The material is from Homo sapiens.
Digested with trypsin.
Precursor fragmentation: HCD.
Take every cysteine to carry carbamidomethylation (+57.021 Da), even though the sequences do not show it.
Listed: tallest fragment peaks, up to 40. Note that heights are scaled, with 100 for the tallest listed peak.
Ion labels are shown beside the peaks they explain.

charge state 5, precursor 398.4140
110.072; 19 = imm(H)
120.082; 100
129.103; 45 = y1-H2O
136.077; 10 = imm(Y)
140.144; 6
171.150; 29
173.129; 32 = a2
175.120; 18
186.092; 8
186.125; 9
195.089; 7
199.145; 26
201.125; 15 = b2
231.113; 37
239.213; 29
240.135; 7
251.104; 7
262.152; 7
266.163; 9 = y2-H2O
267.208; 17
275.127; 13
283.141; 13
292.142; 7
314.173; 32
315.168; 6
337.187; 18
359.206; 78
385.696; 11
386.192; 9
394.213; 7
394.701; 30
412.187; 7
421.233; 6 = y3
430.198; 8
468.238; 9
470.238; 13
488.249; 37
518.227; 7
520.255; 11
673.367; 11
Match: SLEKDYLPGHLDAKHHK
Assignment confidence: 0.60